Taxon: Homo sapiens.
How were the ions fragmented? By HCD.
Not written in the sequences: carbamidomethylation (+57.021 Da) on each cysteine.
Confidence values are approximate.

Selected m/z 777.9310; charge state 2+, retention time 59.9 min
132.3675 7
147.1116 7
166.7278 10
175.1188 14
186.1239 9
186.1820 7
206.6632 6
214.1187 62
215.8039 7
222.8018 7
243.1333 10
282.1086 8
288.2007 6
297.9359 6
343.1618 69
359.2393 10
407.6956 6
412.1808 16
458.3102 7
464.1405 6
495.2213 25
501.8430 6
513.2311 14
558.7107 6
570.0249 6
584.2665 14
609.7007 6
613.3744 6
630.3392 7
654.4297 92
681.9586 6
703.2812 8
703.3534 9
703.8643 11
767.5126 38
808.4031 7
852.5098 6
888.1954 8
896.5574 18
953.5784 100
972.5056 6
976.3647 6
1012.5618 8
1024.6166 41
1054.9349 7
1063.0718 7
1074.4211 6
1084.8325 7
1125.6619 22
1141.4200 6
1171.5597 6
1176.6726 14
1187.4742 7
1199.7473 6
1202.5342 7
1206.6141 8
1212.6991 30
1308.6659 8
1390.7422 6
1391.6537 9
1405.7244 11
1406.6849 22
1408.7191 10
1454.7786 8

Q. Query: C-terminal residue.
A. The residue is arginine (R).

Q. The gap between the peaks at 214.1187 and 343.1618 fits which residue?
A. Gap: 129.0431 | Match: glutamate (E) | Residue mass: 129.0426

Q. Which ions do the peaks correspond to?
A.
- y9, 953.5784
- y6, 654.4297
- b3, 343.1618
- b2, 214.1187
- y10, 1024.6166
- y7, 767.5126
- y12, 1212.6991
- y11, 1125.6619
- y8, 896.5574
- b4-H2O, 412.1808
- b6-H2O, 584.2665
- y1, 175.1188
- b5-H2O, 513.2311
- int(LE), 243.1333
- y3, 359.2393
- a2, 186.1239
- y4, 458.3102
- y2, 288.2007

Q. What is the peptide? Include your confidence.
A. [Carbamyl]-GLESTAGEIPVVAIR (very strong)

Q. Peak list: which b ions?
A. b2 and b3.